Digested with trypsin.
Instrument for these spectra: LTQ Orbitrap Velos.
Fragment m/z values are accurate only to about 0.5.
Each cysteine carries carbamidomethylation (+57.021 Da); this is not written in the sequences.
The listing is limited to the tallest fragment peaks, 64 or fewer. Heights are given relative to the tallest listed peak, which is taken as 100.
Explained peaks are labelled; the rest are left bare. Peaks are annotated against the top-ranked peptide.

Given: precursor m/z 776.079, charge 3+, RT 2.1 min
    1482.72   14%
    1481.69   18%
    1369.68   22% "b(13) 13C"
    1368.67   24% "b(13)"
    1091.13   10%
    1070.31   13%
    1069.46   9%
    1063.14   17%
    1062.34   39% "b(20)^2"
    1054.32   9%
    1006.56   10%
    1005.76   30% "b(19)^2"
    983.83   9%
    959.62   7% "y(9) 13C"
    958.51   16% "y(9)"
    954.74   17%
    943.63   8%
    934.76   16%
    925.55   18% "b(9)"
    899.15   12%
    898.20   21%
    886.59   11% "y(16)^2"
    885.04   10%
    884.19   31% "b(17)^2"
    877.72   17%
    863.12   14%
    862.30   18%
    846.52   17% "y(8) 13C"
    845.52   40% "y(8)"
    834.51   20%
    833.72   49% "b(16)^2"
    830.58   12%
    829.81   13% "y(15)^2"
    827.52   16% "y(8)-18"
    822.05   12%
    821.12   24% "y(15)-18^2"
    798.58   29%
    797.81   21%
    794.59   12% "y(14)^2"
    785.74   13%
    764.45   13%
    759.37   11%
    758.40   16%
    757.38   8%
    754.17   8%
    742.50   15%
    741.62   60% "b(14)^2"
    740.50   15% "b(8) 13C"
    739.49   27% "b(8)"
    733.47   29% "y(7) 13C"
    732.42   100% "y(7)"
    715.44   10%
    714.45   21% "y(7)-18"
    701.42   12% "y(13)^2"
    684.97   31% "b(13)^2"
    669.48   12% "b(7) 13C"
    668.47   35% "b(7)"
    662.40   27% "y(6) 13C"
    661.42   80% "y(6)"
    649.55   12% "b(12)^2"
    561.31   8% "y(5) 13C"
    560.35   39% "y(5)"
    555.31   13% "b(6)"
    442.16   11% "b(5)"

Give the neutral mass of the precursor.
From (m/z − 1.00728) × 3 we get 2325.215 Da.

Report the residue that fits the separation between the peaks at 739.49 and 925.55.
Gap: 186.06 | Match: tryptophan (W) | Residue mass: 186.08

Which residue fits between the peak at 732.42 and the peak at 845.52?
The residue matching the gap of 113.10 is leucine or isoleucine (L/I), residue mass 113.08.

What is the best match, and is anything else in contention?
GIGDVLIAWENEALLATNELGK
Estimated confidence: 0.99

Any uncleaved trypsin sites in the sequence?
No missed sites.